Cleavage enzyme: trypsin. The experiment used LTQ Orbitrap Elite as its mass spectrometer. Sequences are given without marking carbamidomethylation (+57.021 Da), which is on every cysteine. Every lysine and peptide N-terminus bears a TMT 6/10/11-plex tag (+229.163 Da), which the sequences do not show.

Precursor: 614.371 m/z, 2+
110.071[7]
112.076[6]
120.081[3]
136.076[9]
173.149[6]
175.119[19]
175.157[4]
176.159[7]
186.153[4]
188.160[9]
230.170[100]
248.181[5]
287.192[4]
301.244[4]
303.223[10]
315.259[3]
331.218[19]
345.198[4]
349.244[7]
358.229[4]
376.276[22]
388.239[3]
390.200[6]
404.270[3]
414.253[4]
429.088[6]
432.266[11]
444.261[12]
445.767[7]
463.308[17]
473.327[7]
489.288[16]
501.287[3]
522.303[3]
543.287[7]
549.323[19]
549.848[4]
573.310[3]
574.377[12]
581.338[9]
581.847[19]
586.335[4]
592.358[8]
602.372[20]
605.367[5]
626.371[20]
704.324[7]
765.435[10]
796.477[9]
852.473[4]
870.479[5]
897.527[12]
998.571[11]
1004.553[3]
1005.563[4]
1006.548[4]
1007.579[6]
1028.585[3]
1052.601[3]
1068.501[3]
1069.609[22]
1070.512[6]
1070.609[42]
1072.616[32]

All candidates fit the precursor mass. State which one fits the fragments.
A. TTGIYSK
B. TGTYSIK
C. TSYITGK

Which one? A, TTGIYSK. Ion types: b and y; matched: 11 for A, 6 for B and 4 for C.

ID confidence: confident
Assigned peaks:
immonium Y	136.076
whole tag	230.170
a1	303.223
b1	331.218
y1	376.276
a2	404.270
b2-H2O	414.253
b2	432.266
y2	463.308
b3	489.288
a4	574.377
b4	602.372
precursor-H2O++	605.367
y3	626.371
b5	765.435
y5	796.477
b6	852.473
y6	897.527